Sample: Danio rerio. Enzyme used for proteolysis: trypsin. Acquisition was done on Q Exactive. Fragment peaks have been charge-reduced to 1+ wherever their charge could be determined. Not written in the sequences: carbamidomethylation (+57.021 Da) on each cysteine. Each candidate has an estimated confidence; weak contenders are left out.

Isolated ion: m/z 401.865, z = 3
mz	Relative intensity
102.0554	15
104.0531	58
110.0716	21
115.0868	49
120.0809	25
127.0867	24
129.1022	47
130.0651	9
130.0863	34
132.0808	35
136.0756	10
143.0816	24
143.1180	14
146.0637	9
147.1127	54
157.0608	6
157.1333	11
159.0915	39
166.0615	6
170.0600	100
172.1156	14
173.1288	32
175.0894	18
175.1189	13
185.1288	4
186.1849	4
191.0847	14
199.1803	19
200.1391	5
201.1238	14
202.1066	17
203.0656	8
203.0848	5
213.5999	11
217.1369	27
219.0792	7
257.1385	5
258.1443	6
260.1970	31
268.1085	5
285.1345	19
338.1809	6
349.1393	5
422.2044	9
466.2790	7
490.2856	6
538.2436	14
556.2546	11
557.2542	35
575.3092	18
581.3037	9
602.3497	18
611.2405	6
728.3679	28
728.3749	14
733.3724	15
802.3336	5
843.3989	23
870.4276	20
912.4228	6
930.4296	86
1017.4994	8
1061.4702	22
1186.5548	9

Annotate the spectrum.
147.1127 → y(1)
260.1970 → y(2)
490.2856 → y(4)
733.3724 → y(6)
870.4276 → y(7)
1017.4994 → y(8)
129.1022 → y(1)-H2O
130.0863 → y(1)-NH3
349.1393 → b(5)-NH3^2
102.0554 → imm(E)
110.0716 → imm(H)
120.0809 → imm(F)
159.0915 → imm(W)

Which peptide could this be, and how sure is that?
WFHNETEIK, probability 0.99

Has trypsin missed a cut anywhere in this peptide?
Count: 0.

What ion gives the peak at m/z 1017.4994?
The peak at m/z 1017.4994 comes from y(8), that is, the last 8 residues (FHNETEIK), charge 1+.

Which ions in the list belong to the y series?
y1, y2, y4, y6, y7 and y8.